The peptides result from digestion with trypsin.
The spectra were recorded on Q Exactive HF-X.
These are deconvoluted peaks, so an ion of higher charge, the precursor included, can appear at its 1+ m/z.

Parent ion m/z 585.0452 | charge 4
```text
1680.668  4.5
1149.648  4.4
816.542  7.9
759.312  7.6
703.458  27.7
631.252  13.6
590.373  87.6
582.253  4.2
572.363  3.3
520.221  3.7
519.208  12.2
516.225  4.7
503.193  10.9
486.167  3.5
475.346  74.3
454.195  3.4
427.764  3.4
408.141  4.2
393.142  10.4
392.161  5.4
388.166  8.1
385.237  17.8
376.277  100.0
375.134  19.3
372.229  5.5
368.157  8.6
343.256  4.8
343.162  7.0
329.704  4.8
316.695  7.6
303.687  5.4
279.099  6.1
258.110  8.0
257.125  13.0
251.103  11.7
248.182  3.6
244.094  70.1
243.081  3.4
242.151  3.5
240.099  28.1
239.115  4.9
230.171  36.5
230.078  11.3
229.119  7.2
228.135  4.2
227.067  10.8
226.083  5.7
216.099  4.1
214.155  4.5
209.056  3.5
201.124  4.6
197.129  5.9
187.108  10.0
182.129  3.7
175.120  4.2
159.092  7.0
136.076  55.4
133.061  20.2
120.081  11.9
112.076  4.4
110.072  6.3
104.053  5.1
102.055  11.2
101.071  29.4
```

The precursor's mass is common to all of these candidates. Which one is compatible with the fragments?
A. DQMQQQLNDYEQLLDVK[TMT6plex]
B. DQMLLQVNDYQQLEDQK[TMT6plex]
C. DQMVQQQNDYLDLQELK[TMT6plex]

Answer: A
Matching b and y ions: 10 for A, 3 for B and 3 for C.

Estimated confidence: 99%
Ions assigned: [(101.071, "imm(Q)"), (102.055, "imm(E)"), (104.053, "imm(M)"), (136.076, "imm(Y)"), (201.124, "internal-LD-CO"), (214.155, "internal-QL-CO"), (216.099, "a2+"), (226.083, "b2-H2O+"), (227.067, "b2-NH3+"), (228.135, "internal-LN"), (229.119, "internal-LD"), (230.078, "internal-ND"), (230.171, "intact tag"), (240.099, "internal-EQ-H2O"), (242.151, "internal-QL"), (244.094, "b2+"), (251.103, "internal-DY-CO"), (257.125, "internal-QQ"), (258.110, "internal-EQ"), (279.099, "internal-DY"), (343.162, "internal-LND"), (375.134, "b3+"), (376.277, "y1+"), (388.166, "internal-QMQ"), (393.142, "internal-NDY"), (408.141, "internal-DYE"), (475.346, "y2+"), (486.167, "b4-NH3+"), (503.193, "b4+"), (516.225, "internal-QMQQ"), (572.363, "y3-H2O+"), (590.373, "y3+"), (631.252, "b5+"), (703.458, "y4+"), (759.312, "b6+"), (816.542, "y5+")]